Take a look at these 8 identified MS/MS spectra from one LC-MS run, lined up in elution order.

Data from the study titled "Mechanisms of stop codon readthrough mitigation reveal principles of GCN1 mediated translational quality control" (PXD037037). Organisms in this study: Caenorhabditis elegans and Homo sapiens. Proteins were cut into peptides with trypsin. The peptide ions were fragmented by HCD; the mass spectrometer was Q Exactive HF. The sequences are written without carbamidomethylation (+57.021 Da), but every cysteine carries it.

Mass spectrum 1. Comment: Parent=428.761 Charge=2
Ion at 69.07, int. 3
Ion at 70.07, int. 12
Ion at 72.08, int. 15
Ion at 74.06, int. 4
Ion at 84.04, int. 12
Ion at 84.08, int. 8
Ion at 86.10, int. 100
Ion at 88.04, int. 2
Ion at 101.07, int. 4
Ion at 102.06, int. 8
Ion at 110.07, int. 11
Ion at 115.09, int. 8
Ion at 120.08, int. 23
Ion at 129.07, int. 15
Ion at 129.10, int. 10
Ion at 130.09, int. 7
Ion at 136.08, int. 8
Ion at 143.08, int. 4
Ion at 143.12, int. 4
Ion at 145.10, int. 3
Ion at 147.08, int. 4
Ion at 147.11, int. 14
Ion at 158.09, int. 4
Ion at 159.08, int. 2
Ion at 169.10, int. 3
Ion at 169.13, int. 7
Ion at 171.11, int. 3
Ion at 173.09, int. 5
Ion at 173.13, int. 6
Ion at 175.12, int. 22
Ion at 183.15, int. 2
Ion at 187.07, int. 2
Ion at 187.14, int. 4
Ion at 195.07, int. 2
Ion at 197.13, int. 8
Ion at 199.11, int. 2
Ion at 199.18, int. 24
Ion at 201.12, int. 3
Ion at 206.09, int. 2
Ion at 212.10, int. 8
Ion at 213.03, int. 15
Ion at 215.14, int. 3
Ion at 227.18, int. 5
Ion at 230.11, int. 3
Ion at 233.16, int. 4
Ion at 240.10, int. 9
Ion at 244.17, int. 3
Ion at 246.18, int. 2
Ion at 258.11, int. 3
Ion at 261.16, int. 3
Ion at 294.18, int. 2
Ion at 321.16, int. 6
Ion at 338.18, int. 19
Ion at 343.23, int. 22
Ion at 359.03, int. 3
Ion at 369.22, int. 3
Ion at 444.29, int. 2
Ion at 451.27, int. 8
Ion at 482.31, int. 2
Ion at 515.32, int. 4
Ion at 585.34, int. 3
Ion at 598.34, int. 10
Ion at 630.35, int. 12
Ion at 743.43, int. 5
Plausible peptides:
#1 ILDATPVK (confidence 0.99)
Modifications: none | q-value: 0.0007 | Species: Caenorhabditis elegans
Peak annotations:
70.07	imm. P
72.08	imm. V
74.06	imm. T
84.08	imm. K-17
86.10	imm. L/I
88.04	imm. D
129.10	y1-18
130.09	y1-17
145.10	AT-28 internal
147.11	y1
159.08	DA-28 internal
169.13	PV-28 internal
171.11	TP-28 internal
173.09	AT internal
187.07	DA internal
197.13	PV internal
199.11	TP internal
199.18	a2
227.18	b2
246.18	y2
343.23	y3
444.29	y4
515.32	y5
630.35	y6
743.43	y7

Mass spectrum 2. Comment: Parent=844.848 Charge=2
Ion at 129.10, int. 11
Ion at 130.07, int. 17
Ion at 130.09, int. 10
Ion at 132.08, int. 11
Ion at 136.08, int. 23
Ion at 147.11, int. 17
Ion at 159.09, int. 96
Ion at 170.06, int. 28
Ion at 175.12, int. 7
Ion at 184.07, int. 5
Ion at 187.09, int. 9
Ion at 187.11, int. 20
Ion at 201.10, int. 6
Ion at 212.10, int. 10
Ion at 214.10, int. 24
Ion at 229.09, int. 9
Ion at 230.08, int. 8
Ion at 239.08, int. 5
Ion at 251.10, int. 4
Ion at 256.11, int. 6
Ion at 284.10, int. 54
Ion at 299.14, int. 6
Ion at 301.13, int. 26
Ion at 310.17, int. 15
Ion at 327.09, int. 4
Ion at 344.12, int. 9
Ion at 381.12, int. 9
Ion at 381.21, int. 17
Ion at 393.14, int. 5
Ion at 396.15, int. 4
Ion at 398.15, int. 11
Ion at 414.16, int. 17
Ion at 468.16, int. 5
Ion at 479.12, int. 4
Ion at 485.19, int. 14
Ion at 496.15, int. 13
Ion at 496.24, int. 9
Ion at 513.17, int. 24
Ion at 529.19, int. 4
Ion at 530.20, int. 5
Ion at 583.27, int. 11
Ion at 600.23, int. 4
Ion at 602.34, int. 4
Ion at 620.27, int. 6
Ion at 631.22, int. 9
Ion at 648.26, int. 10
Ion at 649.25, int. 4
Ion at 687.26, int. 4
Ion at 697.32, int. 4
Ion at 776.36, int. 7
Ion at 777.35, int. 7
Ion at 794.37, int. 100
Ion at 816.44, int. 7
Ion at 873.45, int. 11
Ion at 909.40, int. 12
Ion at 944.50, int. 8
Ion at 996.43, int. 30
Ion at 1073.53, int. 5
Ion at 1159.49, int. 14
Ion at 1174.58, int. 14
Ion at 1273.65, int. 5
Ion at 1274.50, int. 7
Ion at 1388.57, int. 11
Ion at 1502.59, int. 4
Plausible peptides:
#1 WNNDYSDPNSDAYK (confidence 0.99)
Modifications: none | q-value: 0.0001 | Species: Caenorhabditis elegans
Peak annotations:
129.10	y1-18
130.09	y1-17
136.08	imm. Y
147.11	y1
159.09	imm. W
212.10	PN internal
229.09	NN internal
230.08	ND internal
251.10	YS internal
284.10	b2-17
299.14	PNS internal
301.13	b2
310.17	y2
381.21	y3
393.14	NDY internal
398.15	b3-17
414.16	SDPN internal
496.24	y4
513.17	b4-17
530.20	b4
583.27	y5
697.32	y6
776.36	y7-18
777.35	y7-17
794.37	y7
909.40	y8
996.43	y9
1159.49	y10
1274.50	y11
1388.57	y12
1502.59	y13

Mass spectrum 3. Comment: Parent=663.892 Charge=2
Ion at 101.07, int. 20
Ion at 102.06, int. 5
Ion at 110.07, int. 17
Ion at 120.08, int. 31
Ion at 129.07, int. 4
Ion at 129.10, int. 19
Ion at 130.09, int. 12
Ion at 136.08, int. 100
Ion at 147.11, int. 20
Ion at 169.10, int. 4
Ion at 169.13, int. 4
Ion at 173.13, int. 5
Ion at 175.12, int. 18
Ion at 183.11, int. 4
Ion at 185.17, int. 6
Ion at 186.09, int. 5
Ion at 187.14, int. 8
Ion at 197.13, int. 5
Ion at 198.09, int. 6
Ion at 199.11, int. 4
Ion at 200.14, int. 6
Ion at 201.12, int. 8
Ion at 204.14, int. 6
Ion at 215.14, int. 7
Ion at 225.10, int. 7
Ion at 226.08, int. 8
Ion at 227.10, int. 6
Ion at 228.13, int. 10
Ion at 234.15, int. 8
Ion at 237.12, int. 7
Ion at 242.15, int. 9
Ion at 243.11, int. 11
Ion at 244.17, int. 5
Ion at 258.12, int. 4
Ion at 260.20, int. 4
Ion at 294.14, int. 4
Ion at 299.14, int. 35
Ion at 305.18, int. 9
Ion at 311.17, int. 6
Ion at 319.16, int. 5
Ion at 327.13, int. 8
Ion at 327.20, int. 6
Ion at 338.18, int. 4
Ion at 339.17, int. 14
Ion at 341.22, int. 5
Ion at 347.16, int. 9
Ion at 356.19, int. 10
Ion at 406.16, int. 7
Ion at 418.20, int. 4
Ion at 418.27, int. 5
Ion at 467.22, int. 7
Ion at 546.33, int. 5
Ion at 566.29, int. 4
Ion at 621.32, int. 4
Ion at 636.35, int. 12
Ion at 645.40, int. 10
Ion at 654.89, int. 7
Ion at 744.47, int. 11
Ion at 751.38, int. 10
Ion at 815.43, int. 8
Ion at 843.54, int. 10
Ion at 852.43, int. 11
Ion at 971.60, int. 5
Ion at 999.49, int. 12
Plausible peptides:
#1 QNLQVVVQIASK (confidence 0.99)
Modifications: none | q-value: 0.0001 | Species: Caenorhabditis elegans
Peak annotations:
101.07	a1
129.10	y1-18
130.09	y1-17
147.11	y1
225.10	b2-18
226.08	b2-17
234.15	y2
243.11	b2
305.18	y3
327.20	QVV internal
338.18	b3-18
339.17	b3-17
341.22	LQV internal
356.19	b3
418.27	y4
467.22	b4-17
546.33	y5
566.29	b5-17
645.40	y6
654.89	prec-18^2+
744.47	y7
843.54	y8
971.60	y9

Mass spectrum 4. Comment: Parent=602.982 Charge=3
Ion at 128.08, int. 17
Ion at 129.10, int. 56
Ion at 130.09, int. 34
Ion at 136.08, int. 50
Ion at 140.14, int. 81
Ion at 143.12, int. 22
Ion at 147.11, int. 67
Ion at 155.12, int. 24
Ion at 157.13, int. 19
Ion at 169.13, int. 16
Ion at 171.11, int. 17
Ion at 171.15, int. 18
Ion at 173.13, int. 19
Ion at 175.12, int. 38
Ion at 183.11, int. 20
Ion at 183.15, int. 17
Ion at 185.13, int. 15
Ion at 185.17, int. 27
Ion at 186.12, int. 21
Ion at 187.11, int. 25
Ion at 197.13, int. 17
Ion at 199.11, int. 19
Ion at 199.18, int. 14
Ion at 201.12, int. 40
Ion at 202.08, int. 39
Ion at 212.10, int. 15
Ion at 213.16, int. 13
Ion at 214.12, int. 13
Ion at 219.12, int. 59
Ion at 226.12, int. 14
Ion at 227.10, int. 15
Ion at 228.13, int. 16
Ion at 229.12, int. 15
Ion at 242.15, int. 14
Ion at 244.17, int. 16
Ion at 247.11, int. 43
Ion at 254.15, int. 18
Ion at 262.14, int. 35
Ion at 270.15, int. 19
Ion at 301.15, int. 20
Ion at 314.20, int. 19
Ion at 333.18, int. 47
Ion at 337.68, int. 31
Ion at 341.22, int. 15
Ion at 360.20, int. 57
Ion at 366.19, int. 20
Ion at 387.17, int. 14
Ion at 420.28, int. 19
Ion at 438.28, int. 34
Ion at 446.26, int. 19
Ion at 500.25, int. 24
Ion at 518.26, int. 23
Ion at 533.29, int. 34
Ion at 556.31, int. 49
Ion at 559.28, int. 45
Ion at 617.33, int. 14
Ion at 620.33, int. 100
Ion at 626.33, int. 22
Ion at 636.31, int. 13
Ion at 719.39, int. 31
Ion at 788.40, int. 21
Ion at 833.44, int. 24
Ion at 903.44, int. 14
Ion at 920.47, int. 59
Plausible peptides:
#1 M[+15.9949]VLSAVGGGVSNVSSLADK (confidence 0.99)
Modifications: oxidation on M1 | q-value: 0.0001 | Species: Caenorhabditis elegans
Peak annotations:
129.10	y1-18
130.09	y1-17
147.11	y1
183.11	b2-64
214.12	VGG internal
219.12	a2
228.13	AVG internal
247.11	b2
262.14	y2
301.15	VSN internal
333.18	y3
360.20	b3
446.26	y4
500.25	b5-18
518.26	b5
533.29	y5
617.33	b6
620.33	y6
719.39	y7
788.40	b9
833.44	y8
903.44	y9-17
920.47	y9

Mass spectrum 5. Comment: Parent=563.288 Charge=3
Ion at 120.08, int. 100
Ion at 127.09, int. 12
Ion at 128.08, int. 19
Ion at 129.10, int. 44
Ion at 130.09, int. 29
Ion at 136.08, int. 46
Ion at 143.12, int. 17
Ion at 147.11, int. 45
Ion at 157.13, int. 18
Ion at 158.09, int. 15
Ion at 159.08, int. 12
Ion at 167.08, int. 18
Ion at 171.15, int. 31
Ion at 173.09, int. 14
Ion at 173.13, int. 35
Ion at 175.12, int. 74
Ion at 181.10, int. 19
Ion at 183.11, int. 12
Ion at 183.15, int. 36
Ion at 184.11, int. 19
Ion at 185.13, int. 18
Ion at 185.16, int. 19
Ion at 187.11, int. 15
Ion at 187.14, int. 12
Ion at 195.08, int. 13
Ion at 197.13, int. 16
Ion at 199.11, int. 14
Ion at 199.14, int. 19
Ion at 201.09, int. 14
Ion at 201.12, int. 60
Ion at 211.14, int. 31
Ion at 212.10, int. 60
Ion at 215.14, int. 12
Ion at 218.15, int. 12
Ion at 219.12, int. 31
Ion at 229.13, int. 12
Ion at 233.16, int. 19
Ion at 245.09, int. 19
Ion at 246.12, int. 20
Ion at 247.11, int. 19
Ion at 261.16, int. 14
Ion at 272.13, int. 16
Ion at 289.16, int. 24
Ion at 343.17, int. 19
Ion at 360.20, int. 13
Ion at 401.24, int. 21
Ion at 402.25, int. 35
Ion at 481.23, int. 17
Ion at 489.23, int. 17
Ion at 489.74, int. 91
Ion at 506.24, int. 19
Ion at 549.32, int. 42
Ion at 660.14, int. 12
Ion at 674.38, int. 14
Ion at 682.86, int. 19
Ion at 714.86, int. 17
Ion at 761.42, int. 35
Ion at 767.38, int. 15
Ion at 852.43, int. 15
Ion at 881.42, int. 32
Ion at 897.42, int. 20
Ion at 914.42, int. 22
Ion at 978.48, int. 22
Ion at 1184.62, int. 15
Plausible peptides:
#1 ASTPM[+15.9949]YFLSEEIRK (confidence 0.90)
Modifications: oxidation on M5 | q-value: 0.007 | Species: Caenorhabditis elegans
Peak annotations:
120.08	imm. F
129.10	y1-18
130.09	y1-17
136.08	imm. Y
147.11	y1
159.08	b2
674.38	y5
682.86	y11-64^2+
714.86	y11^2+
761.42	y6
1184.62	y9

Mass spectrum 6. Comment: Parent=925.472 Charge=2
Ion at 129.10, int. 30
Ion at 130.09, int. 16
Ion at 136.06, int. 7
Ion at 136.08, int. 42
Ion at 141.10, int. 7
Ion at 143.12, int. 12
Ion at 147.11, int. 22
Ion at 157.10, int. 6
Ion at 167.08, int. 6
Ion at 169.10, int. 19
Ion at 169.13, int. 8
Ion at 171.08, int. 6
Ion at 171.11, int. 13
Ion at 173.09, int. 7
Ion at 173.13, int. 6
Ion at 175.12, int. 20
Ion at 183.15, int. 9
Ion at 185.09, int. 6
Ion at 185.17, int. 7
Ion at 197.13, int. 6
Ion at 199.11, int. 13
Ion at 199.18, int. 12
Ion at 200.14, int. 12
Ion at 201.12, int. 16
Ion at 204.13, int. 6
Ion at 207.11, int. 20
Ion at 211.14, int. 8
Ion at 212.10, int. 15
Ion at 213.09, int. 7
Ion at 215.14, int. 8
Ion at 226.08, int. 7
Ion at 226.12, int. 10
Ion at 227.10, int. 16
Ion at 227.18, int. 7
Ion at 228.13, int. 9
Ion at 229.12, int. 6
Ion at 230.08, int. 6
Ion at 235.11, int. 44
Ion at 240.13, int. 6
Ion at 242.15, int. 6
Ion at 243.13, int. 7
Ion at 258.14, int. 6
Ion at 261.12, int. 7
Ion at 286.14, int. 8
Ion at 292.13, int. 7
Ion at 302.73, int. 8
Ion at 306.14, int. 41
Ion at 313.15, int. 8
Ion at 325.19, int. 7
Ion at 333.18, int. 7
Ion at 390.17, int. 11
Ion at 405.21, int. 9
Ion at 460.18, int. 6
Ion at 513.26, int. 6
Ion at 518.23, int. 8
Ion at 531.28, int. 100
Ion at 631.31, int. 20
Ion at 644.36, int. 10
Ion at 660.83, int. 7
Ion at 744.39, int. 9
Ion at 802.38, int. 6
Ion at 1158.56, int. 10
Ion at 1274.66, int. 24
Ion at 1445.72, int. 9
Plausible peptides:
#1 SFAVGNPEYQLIPTGEK (confidence 0.99)
Modifications: none | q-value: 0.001 | Species: Caenorhabditis elegans
Peak annotations:
129.10	y1-18
130.09	y1-17
136.08	imm. Y
143.12	AV-28 internal
147.11	y1
157.10	VG internal
171.11	AV internal
183.15	IP-28 internal
199.11	PT internal
199.18	LI-28 internal
207.11	a2
211.14	IP internal
212.10	NP internal
227.10	PE internal
227.18	LI internal
228.13	AVG internal
235.11	b2
242.15	QL internal
258.14	y2-18
292.13	YQ internal
306.14	b3
333.18	y3
390.17	PEY internal
405.21	b4
513.26	y5-18
518.23	PEYQ internal
531.28	y5
631.31	PEYQL internal
644.36	y6
744.39	PEYQLI internal
802.38	b8
1274.66	y11
1445.72	y13

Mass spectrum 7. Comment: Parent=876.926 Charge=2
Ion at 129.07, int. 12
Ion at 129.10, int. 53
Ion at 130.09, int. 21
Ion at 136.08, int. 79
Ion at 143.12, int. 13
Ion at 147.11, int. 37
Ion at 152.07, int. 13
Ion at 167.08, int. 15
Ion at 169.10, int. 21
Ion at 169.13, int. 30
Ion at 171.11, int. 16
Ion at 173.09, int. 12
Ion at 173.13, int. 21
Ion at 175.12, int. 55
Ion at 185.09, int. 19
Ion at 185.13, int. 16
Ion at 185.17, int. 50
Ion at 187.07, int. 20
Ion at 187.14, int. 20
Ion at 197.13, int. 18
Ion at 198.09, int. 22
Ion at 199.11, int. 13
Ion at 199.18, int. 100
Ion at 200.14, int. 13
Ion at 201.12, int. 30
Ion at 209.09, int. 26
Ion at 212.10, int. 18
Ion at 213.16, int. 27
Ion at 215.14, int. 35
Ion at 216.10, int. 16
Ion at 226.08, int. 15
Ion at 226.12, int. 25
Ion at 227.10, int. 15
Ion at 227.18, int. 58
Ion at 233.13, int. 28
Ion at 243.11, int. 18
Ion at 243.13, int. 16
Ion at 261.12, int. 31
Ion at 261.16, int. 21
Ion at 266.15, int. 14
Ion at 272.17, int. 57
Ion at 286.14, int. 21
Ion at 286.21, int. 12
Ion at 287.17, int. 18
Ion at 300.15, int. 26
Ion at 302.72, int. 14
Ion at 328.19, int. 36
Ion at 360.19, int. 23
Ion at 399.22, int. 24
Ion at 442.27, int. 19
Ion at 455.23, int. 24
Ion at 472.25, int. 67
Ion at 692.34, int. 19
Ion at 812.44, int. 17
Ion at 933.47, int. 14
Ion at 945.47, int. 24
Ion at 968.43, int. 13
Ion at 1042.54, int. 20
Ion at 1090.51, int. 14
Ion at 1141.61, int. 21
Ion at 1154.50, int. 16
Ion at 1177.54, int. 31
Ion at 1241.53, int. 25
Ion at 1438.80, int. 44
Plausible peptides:
#1 LVDALSWM[+15.9949]DDETLTK (confidence 0.90)
Modifications: oxidation on M8 | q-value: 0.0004 | Species: Caenorhabditis elegans
Peak annotations:
129.10	y1-18
130.09	y1-17
147.11	y1
185.17	a2
213.16	b2
328.19	b3
399.22	b4
968.43	y8
1090.51	y9-64
1154.50	y9
1177.54	y10-64
1241.53	y10

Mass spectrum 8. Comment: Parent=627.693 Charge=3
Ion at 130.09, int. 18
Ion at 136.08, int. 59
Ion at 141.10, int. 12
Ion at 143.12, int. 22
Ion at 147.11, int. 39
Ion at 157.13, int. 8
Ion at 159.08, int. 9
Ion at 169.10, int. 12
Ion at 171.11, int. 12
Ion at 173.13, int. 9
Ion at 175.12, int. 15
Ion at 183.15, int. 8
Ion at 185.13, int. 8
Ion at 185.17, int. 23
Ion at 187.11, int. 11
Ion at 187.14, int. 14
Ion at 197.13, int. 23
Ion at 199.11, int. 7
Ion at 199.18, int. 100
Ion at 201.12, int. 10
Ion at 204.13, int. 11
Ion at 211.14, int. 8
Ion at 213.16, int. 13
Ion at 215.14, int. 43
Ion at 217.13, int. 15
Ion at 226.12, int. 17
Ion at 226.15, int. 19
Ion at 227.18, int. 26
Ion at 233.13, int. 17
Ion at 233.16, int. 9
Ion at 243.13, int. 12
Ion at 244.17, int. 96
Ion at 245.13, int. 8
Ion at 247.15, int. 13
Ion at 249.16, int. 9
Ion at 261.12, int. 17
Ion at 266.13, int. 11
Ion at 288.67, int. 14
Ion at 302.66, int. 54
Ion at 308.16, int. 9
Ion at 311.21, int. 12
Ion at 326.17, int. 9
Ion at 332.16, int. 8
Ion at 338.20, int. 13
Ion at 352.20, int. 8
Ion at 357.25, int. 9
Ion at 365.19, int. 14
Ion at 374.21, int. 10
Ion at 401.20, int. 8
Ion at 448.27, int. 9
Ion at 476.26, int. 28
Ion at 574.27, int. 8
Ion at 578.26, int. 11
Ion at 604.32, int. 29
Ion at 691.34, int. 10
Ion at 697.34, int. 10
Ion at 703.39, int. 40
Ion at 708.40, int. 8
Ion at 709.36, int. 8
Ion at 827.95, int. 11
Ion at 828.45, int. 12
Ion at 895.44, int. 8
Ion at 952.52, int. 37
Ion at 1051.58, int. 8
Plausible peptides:
#1 ILPAGIHQVPFSYTLPK (confidence 0.90)
Modifications: none | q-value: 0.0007 | Species: Caenorhabditis elegans
Peak annotations:
130.09	y1-17
136.08	imm. Y
147.11	y1
199.18	a2
226.12	PAG internal
226.15	y2-18
227.18	b2
244.17	y2
332.16	PFS internal
357.25	y3
476.26	PAGIH internal
604.32	PAGIHQ internal
703.39	b13-18^2+
708.40	y6
709.36	PFSYTL internal
827.95	y15^2+
828.45	y15^2+ isotope
952.52	y8
1051.58	y9